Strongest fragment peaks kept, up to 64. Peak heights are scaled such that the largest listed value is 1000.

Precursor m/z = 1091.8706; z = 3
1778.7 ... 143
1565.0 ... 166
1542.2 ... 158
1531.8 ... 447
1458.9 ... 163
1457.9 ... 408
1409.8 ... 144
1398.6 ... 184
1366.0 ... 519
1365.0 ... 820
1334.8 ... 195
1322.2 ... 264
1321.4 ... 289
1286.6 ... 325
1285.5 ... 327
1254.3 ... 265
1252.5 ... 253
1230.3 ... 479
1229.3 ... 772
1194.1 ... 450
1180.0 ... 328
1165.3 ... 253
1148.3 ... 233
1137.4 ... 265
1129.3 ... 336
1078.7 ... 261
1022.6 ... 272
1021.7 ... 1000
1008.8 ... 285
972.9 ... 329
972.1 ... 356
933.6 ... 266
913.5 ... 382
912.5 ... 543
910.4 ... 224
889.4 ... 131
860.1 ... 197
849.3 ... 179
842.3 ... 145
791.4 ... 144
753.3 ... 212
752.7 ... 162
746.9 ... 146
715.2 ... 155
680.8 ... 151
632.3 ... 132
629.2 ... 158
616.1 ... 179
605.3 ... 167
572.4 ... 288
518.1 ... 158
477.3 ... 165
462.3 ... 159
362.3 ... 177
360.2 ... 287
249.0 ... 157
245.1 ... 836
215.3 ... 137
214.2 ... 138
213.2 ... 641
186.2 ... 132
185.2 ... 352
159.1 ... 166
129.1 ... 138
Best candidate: VIFWSALAETDHLNGDLKEEVDSVAGDTNK
Match probability: 90%
Competing matches: -
Molecular formula: C143H221N37O51
Theoretical neutral mass: 3272.5837 Da
Precursor error: +1.9 ppm
Share of listed intensity explained: 34%
Cleavages seen: 12 of 29
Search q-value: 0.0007
From protein: Large subunit GTPase 1 homolog (Lsg1, Q3UM18)
Measured neutral mass: 3272.590 Da
Order not shown by the fragments: V1-I2, A6-L7, A8-E9, D11-K18, E19-D22, S23-V24, A25-G26, T28-K30
Ion assignments:
mz,ion
129.1,y(1)-H2O
159.1,imm W
185.2,a(2)
213.2,b(2)
360.2,b(3)
362.3,y(3)
477.3,y(4)
605.3,y(6)
632.3,y(12)^2+
753.3,y(21)^3+ or y(14)^2+
791.4,y(8)
889.4,y(9)-NH3
910.4,y(26)^3+
1078.7,y(20)^2+
1129.3,y(21)^2+
1229.3,y(23)^2+
1285.5,y(24)^2+ or b(23)^2+
1321.4,y(25)^2+
1365.0,y(26)^2+
1457.9,y(27)^2+

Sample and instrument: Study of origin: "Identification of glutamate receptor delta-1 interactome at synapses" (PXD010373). Sampled organism(s): Mus musculus. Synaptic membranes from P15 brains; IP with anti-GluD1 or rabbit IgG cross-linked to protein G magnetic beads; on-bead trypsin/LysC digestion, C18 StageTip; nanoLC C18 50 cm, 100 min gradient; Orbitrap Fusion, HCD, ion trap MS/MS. Recorded for this sample: strain: Swiss; material: brain synaptic membrane fraction; time: postnatal day 15; extract: immunoprecipitation, on-bead tryptic digest. The digestion used trypsin. Which instrument and fragmentation? Orbitrap Fusion Lumos and HCD. Fragment m/z values are accurate only to about 0.5.